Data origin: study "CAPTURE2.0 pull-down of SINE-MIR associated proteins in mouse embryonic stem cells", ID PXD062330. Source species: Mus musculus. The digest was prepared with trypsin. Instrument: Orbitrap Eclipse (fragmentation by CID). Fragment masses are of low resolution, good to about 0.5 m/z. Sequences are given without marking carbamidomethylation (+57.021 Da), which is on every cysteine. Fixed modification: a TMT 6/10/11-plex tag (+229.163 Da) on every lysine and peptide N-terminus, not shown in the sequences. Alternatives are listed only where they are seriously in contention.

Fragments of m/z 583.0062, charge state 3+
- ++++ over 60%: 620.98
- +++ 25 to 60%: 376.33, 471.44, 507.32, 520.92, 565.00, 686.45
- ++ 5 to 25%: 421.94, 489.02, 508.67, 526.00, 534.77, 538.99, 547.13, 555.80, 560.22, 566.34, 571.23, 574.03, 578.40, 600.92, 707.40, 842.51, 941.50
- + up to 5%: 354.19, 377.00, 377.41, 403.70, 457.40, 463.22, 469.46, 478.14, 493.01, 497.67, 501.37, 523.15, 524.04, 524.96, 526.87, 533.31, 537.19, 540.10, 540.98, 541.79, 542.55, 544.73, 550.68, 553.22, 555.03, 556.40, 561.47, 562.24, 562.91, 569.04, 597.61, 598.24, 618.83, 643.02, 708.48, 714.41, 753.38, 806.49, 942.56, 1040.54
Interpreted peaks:
y1: 376.33
y2: 507.32
y3: 578.40
y4: 707.40
y5: 806.49
y5²⁺: 403.70
y8²⁺: 574.03
b4: 714.41
b5: 842.51
b6: 941.50
b6²⁺: 471.44
b7: 1040.54
b7²⁺: 520.92
b9²⁺: 620.98
b10²⁺: 686.45
y8-H2O²⁺: 565.00
y4 isotope: 708.48
b6 isotope: 942.56
Candidates:
1) EELLQVVEAMK (near certain, 99%)
PTMs: only the fixed ones; Molecular formula: C72[13C]8H137N15[15N]2O23S; Monoisotopic mass: 1746.0003 Da; Precursor error: -2.0 ppm; Intensity explained: 67%; Backbone bonds with an ion: 8 of 10; Organism: Mus musculus; Neutral mass: 1745.997 Da; Order taken from the database: E1-L3